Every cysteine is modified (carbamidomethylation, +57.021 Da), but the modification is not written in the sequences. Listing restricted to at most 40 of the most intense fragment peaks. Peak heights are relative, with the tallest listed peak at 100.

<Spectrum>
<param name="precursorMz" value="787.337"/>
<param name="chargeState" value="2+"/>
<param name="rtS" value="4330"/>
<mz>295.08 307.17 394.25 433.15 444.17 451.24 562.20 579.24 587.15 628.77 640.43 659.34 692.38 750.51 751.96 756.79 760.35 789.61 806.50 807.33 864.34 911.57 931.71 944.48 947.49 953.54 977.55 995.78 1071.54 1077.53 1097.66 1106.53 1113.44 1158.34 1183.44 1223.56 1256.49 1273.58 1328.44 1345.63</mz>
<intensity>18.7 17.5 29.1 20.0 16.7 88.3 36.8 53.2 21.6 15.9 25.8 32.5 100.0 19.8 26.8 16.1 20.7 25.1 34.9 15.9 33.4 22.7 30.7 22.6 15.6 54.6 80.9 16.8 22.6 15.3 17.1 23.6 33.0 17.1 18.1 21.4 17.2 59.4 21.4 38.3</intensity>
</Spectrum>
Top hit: QTACCFNLQGSCK
Assignment confidence: secure
Next best: -
Formula: C62H100N20O22S3
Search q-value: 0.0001
Measured neutral mass: 1572.659 Da
Ion assignments: y6 692.38 | y4 451.24 | y10 1273.58 | y8 953.54 | y5 579.24 | y7 806.50 | b7-H2O 864.34 | y9 1113.44 | y3 394.25 | b9-NH3 1106.53 | a4 or y4-H2O 433.15 | y2 307.17 | y10-NH3 1256.49 | b4-NH3 444.17 | y7 iso1 807.33

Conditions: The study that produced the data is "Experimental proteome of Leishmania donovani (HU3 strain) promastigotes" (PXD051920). The biological source of the sample is Leishmania donovani. Proteolysis: trypsin. Instrument used: LTQ Orbitrap Velos. Fragments were measured at unit resolution, so match them within 0.5 m/z.